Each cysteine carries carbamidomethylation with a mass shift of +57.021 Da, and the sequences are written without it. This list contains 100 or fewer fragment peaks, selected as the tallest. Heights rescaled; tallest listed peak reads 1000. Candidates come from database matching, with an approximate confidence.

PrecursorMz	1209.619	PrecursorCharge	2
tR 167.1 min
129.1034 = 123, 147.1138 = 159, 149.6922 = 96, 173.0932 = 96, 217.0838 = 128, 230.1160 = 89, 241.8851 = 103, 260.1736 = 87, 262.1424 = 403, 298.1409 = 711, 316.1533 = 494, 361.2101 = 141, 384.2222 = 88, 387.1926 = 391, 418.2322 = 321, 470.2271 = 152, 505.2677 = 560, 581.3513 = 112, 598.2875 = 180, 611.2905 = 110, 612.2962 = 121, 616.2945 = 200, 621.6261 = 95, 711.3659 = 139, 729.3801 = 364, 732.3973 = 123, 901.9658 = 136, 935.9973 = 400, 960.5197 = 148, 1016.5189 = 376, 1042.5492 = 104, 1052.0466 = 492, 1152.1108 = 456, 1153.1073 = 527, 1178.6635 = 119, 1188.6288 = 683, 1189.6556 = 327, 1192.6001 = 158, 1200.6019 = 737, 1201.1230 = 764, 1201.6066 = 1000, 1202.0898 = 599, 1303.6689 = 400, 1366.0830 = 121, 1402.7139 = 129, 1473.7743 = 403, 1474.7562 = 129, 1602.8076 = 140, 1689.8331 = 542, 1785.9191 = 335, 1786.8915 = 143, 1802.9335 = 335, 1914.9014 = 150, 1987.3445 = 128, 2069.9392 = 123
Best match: DTVATQLSEAVDATRGAVQSGVDK
Probability: 0.99
Competing matches: none
Calculated monoisotopic mass: 2417.2034 Da
Share of listed intensity explained: 68%
Bonds covered: 18 of 23
Organism: Homo sapiens
Fragment annotation:
ion	m/z
y(1)-H2O	129.1034
y(1)	147.1138
int(AT)	173.0932
b(2)	217.0838
int(TQ)	230.1160
y(2)	262.1424
b(3)-H2O	298.1409
b(3)	316.1533
y(3)	361.2101
b(4)	387.1926
y(4)	418.2322
b(5)-H2O	470.2271
y(5)	505.2677
b(6)-H2O	598.2875
b(6)	616.2945
b(7)-H2O	711.3659
b(7)	729.3801
y(7)	732.3973
y(18)^2	901.9658
y(20)^2	1016.5189
y(21)^2	1052.0466
y(23)^2	1152.1108
y(12)	1188.6288
p-H2O^2	1200.6019
p-NH3^2	1201.1230
y(13)	1303.6689
y(14)	1402.7139
y(15)	1473.7743
y(16)	1602.8076
y(17)	1689.8331
b(18)	1785.9191
y(18)	1802.9335

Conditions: This sample is of Homo sapiens origin. Sample details: method: Q Exactive, LC-MS/MS. Protease used: trypsin. Frag. method: HCD.